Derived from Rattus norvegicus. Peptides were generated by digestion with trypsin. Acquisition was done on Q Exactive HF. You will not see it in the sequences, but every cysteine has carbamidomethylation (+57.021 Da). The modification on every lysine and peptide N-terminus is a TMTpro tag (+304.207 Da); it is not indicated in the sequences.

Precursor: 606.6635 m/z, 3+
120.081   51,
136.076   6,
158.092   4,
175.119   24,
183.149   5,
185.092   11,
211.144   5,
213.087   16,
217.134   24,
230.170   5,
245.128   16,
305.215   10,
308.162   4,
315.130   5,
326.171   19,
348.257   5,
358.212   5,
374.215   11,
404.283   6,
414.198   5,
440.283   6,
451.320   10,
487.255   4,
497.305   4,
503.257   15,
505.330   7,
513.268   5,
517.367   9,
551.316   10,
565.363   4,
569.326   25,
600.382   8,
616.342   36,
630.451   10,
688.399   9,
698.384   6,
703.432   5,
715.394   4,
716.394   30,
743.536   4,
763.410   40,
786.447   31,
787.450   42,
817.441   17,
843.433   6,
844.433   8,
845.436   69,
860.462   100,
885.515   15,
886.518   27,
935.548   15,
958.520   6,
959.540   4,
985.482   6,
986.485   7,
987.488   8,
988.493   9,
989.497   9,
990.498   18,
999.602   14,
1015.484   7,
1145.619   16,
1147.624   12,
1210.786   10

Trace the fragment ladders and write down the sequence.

The neutral mass calculated from the precursor m/z 606.6635 and charge 3+ is 1816.969 Da.

Take water plus a proton (19.018) as the start and read the y series from the C-terminus:
y1 175.119: +156.101 = R
y3 374.215: +199.096 = a gap (could be A + Q, in either order)
y4 503.257: +129.042 = E
y5 616.342: +113.085 = L/I
y6 763.410: +147.068 = F
y7 860.462: +97.052 = P
Gap between the last y ion and the whole peptide (MH+): 957.51 = residues left unassigned

For the b series, read from the N-terminus and start from a proton (1.007):
b2 569.326: +568.319 = a gap (could be T + Y, after taking off the terminal +304.21, in either order)
b3 716.394: +147.068 = F
b4 845.436: +129.042 = E
b5 958.520: +113.084 = L/I

From these steps alone: [568.319 Da]FELPFLE[199.096 Da]R. I and L are not distinguished.

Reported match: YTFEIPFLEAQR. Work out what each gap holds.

- [TMTpro]-YT: calculated 568.318, observed 568.319
- AQ: calculated 199.096, observed 199.096
The whole peptide comes to 1816.968 Da, against 1816.969 measured.

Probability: 99%
Assigned peaks:
| m/z | ion |
|---|---|
| 860.462 | y7 |
| 845.436 | b4 |
| 120.081 | Imm-F |
| 763.410 | y6 |
| 616.342 | y5 |
| 716.394 | b3 |
| 569.326 | b2 |
| 217.134 | int(PF-28) |
| 175.119 | y1 |
| 817.441 | a4 |
| 245.128 | int(PF) |
| 503.257 | y4 |
| 374.215 | y3 |
| 551.316 | b2-18 |
| 305.215 | whole tag |
| 688.399 | a3 |
| 440.283 | a1 |
| 958.520 | b5 |
| 698.384 | b3-18 |
| 136.076 | Imm-Y |
| 843.433 | y7-17 |
| 183.149 | int(IP-28) |
| 211.144 | int(IP) |
| 358.212 | int(IPF) |
| 487.255 | int(FEIP) |
| 158.092 | y1-17 |